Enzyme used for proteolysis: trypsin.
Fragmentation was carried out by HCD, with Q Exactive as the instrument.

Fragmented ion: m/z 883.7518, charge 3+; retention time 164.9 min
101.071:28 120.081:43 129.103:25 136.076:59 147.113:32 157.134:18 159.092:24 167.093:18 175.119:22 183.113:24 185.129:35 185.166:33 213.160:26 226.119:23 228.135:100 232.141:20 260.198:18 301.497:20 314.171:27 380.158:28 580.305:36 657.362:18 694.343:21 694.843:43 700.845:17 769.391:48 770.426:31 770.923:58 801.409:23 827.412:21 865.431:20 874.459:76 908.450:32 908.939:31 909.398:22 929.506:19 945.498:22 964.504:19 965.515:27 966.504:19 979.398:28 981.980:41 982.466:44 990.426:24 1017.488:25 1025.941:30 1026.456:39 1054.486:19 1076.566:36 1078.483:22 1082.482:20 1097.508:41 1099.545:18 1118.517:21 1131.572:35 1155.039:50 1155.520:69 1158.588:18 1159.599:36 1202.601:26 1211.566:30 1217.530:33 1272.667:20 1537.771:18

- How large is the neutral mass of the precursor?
  M = (m/z − 1.00728) × 3 = 2648.234 Da.

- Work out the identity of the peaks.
  147.113 = y_1 +K, 260.198 = y_2 +L, 945.498 = y_9, 1131.572 = y_10 +W, 1202.601 = y_11 +A, 1537.771 = y_14 +PTH, 769.391 = y_14^2+, 908.450 = y_16^2+ +YD, 981.980 = y_17^2+ +F, 1017.488 = y_18^2+ +A, 1097.508 = y_19^2+ +C[Carbamidomethyl], 1155.039 = y_20^2+ +D, 1211.566 = y_21^2+ +L, 228.135 = b_3 +GAV, 129.103 = y_1-18, 101.071 = a_2, 120.081 = immonium F, 136.076 = immonium Y, 159.092 = immonium W

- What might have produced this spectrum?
  GAVLDC[Carbamidomethyl]AFYDPTHAWSGGLDQQLK, high, 99%

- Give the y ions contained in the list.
  y1, y2, y9, y10, y11, y14, y16, y17, y18, y19, y20 and y21.